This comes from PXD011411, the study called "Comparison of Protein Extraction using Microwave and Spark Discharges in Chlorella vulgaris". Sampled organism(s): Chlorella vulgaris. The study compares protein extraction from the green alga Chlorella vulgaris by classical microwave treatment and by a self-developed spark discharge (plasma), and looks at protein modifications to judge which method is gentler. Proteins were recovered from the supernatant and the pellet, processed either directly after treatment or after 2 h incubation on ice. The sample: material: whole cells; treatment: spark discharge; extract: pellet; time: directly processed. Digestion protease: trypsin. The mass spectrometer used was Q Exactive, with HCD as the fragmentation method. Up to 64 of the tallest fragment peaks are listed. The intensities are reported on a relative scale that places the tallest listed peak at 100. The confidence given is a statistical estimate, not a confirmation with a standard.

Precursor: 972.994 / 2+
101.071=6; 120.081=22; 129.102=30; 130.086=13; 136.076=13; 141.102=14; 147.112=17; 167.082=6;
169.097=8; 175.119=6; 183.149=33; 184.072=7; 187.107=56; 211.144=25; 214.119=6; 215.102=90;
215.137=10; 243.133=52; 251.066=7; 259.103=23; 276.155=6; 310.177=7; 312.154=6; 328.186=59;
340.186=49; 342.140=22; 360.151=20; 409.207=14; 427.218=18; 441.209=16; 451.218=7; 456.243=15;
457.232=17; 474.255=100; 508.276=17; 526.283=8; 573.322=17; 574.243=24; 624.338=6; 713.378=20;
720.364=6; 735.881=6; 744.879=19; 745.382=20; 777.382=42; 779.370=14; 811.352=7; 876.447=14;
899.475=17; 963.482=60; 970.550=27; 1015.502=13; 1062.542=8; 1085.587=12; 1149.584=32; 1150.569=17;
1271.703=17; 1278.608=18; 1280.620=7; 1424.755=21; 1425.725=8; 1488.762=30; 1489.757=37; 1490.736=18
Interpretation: DVIEPLESVSVGM(+15.99)VPTEK 0.99
Calculated monoisotopic mass: 1943.9762 Da
Matched intensity: 71%
Source protein: PsbP C-terminal domain-containing protein (D9Q98_008738, A0A9D4TIJ1)
Protein positions: 102-119
Species: Chlorella vulgaris
Observed mass: 1943.973 Da
Order not fixed by the main ion series: D1-V2, P5-L6, P15-T16
Ion assignments: y1-H2O = 129.102, y1-NH3 = 130.086, y1 = 147.112, int(PL-CO) = 183.149, a2 = 187.107, int(PL) = 211.144, b2 = 215.102, int(IE-CO) = 215.137, int(IE) = 243.133, y2 = 276.155, b3-H2O = 310.177, b3 = 328.186, int(IEP) = 340.186, int(PLES) = 427.218, y4-H2O = 456.243, b4 = 457.232, y4 = 474.255, int(PLESV) = 526.283, y5 = 573.322, y7-CH4SO = 713.378, y6 = 720.364, y14-H2O++ = 735.881, y14++ = 744.879, y14++ 13C = 745.382, y7 = 777.382, y8 = 876.447, y9 = 963.482, y10 = 1062.542, y11-CH4SO = 1085.587, y11 = 1149.584, y12 = 1278.608, y14-CH4SO = 1424.755, y14 = 1488.762, y14 13C = 1489.757